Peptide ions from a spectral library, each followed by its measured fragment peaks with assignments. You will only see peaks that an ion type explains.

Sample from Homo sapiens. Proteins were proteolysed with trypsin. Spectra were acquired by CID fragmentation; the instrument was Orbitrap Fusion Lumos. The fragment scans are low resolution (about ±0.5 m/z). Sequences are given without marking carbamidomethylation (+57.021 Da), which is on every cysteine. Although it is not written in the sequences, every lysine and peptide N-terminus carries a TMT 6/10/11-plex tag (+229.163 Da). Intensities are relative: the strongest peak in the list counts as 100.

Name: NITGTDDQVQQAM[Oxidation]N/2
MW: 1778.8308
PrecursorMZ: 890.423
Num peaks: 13
280.09 50 y2+
351.20 72 y3+
457.32 51 b2+
479.23 45 y4+
558.50 63 b3+
607.35 89 y5+
706.44 51 y6+
716.50 33 b5+
1074.65 39 b8+
1173.73 100 b9+
1301.81 81 b10+
1483.85 33 b12-NH3+
1500.94 68 b12+
Probability correct: 99%

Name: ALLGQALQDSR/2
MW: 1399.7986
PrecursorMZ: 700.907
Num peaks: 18
262.20 41 y2+
273.27 4 a1+
301.23 12 b1+
414.36 16 b2+
527.48 18 b3+
584.49 7 b4+
684.57 5 a5+
692.23 12 p-H2O++
712.59 9 b5+
783.64 16 b6+
817.52 4 y7+
874.57 24 y8+
896.73 12 b7+
987.63 18 y9+
1024.78 8 b8+
1100.76 16 y10+
1139.83 100 b9+
1226.82 3 b10+
Probability correct: 99%

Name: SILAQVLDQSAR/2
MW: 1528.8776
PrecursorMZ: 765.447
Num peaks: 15
317.24 15 b1+
430.34 26 b2+
461.32 73 y4+
543.44 36 b3+
614.46 26 b4+
689.54 15 y6+
742.56 51 b5+
756.62 37 p-H2O++
841.65 32 b6+
916.52 15 y8+
954.74 22 b7+
987.64 42 y9+
1069.74 100 b8+
1100.70 37 y10+
1213.78 17 y11+
Probability correct: 99%

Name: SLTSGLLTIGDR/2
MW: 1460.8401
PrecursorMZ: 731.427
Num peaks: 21
317.28 16 b1+
430.38 18 b2+
531.40 20 b3+
561.41 10 y5+
618.52 76 b4+
619.35 11 b4+ M+1
674.41 14 y6+
675.46 21 b5+
722.52 100 p-H2O++
787.46 12 y7+
788.57 40 b6+
844.68 20 y8+
901.70 42 b7+
931.58 25 y9+
984.69 17 b8-H2O+
1002.68 22 b8+
1032.64 48 y10+
1097.77 22 b9-H2O+
1115.79 10 b9+
1145.72 34 y11+
1287.85 87 b11+
Probability correct: 99%